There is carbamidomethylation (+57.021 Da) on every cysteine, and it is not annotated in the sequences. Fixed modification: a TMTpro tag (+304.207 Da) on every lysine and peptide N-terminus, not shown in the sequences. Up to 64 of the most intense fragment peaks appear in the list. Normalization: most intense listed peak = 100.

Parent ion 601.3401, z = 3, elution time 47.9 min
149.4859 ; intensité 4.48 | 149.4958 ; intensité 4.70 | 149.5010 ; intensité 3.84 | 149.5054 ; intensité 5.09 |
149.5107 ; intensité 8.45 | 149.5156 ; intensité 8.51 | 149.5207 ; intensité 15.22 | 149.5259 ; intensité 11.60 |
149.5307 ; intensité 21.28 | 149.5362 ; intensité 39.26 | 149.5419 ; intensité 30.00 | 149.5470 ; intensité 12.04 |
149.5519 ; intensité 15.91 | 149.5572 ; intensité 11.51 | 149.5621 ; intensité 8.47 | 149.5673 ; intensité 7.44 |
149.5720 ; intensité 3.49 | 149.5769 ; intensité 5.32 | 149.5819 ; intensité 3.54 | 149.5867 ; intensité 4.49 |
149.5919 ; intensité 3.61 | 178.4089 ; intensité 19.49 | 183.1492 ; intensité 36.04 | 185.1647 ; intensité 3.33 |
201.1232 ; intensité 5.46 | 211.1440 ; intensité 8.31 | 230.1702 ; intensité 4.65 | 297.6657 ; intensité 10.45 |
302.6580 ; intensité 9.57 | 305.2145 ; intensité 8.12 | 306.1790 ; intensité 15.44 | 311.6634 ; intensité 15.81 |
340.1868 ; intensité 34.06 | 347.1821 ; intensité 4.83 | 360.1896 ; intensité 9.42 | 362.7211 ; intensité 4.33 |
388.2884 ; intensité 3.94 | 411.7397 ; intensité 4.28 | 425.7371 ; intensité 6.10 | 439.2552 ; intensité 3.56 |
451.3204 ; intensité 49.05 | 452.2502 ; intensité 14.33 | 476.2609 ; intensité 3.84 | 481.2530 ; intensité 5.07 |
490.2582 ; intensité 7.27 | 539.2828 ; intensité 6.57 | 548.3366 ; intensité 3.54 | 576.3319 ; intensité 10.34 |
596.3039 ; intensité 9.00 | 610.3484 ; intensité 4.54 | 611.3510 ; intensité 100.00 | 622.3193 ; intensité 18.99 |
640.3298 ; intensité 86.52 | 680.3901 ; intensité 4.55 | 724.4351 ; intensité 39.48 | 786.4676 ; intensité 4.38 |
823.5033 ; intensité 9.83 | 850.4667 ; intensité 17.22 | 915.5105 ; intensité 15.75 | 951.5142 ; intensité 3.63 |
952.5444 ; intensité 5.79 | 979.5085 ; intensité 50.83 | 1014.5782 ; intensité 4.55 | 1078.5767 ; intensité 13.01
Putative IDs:
- M[+15.9949]STPIEVLCK	0.99
Modified residues: oxidation on M1 | Chemical formula: C66[13C]14H138N14[15N]4O23S2 | Theoretical neutral mass: 1800.9975 Da | Precursor mass error: +0.6 ppm | Share of listed intensity explained: 62% | Cleavages seen: 8 of 9 | Observed mass: 1800.998 Da
Annotation:
internal-PI-CO 183.1492
internal-PI 211.1440
y2-NH3++ 297.6657
tag ion 305.2145
y2++ 306.1790
internal-PIE 340.1868
y3++ 362.7211
internal-PIEV 439.2552
y1+ 451.3204
b1+ 452.2502
b2+ 539.2828
b3-CH4SO+ 576.3319
y2+ 611.3510
b3-H2O+ 622.3193
b3+ 640.3298
y3+ 724.4351
b5-CH4SO+ 786.4676
y4+ 823.5033
b5+ 850.4667
b6-CH4SO+ 915.5105
a6+ 951.5142
y5+ 952.5444
b6+ 979.5085
b7-CH4SO+ 1014.5782
b7+ 1078.5767

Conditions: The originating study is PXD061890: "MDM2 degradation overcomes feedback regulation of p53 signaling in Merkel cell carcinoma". Taxonomy: Homo sapiens. The enzyme used for digestion was trypsin. Measured on Orbitrap Fusion Lumos (HCD).